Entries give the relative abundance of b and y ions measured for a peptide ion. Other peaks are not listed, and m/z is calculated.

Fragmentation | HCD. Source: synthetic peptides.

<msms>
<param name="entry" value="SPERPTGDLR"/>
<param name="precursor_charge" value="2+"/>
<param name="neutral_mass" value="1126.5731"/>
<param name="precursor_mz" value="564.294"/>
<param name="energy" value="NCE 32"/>
<masses>175.119 288.203 407.730 470.236 658.352 840.385</masses>
<heights>7 100 5 5 7 82</heights>
<assignment>"y(1)+" "y(2)+" "y(7)++" "b(4)+" "y(6)+" "b(8)+"</assignment>
</msms>

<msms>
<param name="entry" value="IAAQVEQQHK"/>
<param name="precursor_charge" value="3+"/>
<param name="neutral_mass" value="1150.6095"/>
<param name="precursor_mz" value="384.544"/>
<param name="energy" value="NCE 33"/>
<masses>147.113 185.128 256.166 284.172 335.169 384.224 384.704 412.230 448.733 484.251 540.289 669.331 768.400 896.458</masses>
<heights>34 38 8 75 6 7 8 18 6 9 26 91 100 12</heights>
<assignment>"y(1)+" "b(2)+" "b(3)+" "y(2)+" "y(5)++" "b(4)+" "y(6)++" "y(3)+" "y(7)++" "y(8)++" "y(4)+" "y(5)+" "y(6)+" "y(7)+"</assignment>
</msms>

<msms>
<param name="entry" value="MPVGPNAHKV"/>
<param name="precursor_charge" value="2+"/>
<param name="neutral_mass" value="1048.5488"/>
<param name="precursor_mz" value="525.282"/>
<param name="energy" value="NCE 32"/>
<masses>118.086 229.101 246.181 328.169 333.190 361.701 383.240 385.190 411.235 454.277 459.761 466.742 665.373 667.323 722.394 804.382 821.463 918.516</masses>
<heights>2 18 25 38 4 9 14 8 7 5 81 12 25 3 100 7 49 45</heights>
<assignment>"y(1)+" "b(2)+" "y(2)+" "b(3)+" "y(6)++" "y(7)++" "y(3)+" "b(4)+" "y(8)++" "y(4)+" "y(9)++" "b(9)++" "y(6)+" "b(7)+" "y(7)+" "b(8)+" "y(8)+" "y(9)+"</assignment>
</msms>

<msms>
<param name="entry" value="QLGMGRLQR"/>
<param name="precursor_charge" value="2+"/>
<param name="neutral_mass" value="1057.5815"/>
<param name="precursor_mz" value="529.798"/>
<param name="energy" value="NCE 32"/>
<masses>175.119 242.150 299.171 303.178 315.196 380.716 409.227 416.262 442.742 465.769 629.384 643.334 760.425 817.446 884.477</masses>
<heights>100 22 8 13 3 6 20 21 3 27 3 9 2 22 43</heights>
<assignment>"y(1)+" "b(2)+" "b(3)+" "y(2)+" "y(5)++" "y(6)++" "y(7)++" "y(3)+" "b(8)++" "y(8)++" "y(5)+" "b(6)+" "y(6)+" "y(7)+" "b(8)+"</assignment>
</msms>